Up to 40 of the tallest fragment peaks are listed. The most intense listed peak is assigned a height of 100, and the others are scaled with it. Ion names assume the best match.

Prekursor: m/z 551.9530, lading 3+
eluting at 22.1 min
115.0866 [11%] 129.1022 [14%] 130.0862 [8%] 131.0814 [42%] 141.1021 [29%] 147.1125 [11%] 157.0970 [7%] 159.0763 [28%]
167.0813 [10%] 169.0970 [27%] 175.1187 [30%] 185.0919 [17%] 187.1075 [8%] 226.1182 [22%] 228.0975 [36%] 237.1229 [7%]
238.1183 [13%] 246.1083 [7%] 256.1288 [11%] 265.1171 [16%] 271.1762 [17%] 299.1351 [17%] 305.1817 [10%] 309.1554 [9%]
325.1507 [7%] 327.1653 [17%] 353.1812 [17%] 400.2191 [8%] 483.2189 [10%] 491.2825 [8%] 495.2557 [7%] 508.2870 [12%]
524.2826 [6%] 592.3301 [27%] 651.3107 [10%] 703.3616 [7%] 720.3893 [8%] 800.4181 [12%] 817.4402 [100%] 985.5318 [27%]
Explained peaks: {"817.4402": "y8", "131.0814": "a2", "228.0975": "b3-18", "141.1021": "internal AP-28", "159.0763": "b2", "592.3301": "y6", "169.0970": "internal AP", "985.5318": "y10", "226.1182": "internal PQ", "299.1351": "b4-18", "185.0919": "internal PS", "353.1812": "internal APSP", "327.1653": "internal PQT", "129.1022": "y1-18", "238.1183": "internal SAP-18", "800.4181": "y8-17", "147.1125": "y1", "256.1288": "internal SAP", "305.1817": "y3", "483.2189": "b6-18", "167.0813": "internal PS-18", "651.3107": "b8-18", "309.1554": "internal PQT-18", "491.2825": "y5", "400.2191": "y8-18^2+", "130.0862": "y1-17", "720.3893": "y7", "187.1075": "internal SV", "157.0970": "internal PS-28", "246.1083": "b3", "703.3616": "y7-17", "495.2557": "internal PAPQT"}
Putative peptide: SASAPSPAPAPQTSVSAK
P(correct): 0.99
PTMs: none
Precursor error: +0.1 ppm
Cleavages seen: 9 of 17
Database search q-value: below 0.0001
Protein: LysM domain protein (BG04_5496, A0A0B6A9K9)
Position in protein: 243-260
Taxon: Priestia megaterium

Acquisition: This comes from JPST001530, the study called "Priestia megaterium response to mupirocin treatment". Source organism: Priestia megaterium NBRC 15308 = ATCC 14581. The study examines the expression of two isoleucyl-tRNA synthetase genes (ileS1, constitutive; ileS2, stress-induced and conferring mupirocin resistance) in Priestia megaterium. Cells were grown under control conditions and with mupirocin, and their proteomes were analysed. Recorded for this sample: strain: NBRC 15308 (ATCC 14581). The peptides result from digestion with trypsin. Recorded on Q Exactive.